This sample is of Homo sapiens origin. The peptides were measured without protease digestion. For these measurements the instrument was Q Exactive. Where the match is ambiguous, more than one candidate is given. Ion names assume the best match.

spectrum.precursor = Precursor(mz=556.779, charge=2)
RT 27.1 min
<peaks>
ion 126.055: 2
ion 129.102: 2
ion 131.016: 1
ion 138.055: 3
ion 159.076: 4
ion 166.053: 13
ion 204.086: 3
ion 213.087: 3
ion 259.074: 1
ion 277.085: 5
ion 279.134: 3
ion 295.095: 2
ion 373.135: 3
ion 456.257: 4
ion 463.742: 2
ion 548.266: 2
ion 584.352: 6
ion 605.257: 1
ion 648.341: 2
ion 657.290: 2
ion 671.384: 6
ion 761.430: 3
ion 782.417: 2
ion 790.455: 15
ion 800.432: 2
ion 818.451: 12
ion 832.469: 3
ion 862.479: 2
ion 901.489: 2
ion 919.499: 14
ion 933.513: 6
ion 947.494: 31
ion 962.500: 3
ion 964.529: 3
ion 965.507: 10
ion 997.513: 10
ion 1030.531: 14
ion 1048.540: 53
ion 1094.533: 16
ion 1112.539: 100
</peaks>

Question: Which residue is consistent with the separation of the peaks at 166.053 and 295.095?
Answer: The spacing comes out at 129.042. That corresponds to glutamate (E), residue mass 129.043.

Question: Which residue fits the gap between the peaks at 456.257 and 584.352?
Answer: The difference is 128.095, which corresponds to lysine (K), residue mass 128.095.

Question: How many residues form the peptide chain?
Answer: 9 residues long.

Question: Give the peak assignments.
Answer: a2 159.076 | y1 166.053 | y2-H2O 277.085 | y2 295.095 | b4 456.257 | y7^2+ 463.742 | precursor-NH3^2+ 548.266 | b5 584.352 | y5 657.290 | b6 671.384 | a7 790.455 | b7 818.451 | y7-CH4SO 862.479 | a8 919.499 | y8-CH4SO 933.513 | b8 947.494 | y8 997.513 | precursor 1112.539

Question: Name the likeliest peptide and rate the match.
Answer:
- DALRKSFEM(+15.99) - confident

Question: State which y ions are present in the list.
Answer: y1, y2, y5, y7 and y8.